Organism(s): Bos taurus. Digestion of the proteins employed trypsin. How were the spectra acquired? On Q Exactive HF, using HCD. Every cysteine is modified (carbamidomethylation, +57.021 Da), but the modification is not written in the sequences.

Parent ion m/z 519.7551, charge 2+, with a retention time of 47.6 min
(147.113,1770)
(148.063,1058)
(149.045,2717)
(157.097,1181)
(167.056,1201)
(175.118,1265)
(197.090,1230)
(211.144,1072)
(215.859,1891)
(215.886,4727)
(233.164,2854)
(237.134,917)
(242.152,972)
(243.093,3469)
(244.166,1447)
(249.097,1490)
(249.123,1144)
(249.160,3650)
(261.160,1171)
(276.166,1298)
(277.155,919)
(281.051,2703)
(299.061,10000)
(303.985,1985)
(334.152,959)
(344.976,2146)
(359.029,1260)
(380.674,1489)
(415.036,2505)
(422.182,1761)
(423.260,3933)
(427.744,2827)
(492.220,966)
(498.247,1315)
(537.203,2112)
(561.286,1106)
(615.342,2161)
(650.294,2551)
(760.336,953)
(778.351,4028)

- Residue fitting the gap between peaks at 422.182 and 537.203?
  Observed difference: 115.021. Matching residue: aspartate (D). Residue mass: 115.027.

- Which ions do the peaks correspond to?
  175.118  y1
422.182  y3
537.203  y4
650.294  y5
778.351  y6
261.160  b2
760.336  y6-18
380.674  y6-18^2+
233.164  a2

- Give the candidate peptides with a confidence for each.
  FLQIDSCR
Confidence: confident

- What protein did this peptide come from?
  Mitochondrial enolase superfamily member 1 (ENOSF1, Q2KIA9), residues 324 to 331.

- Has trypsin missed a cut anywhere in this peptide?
  It has none.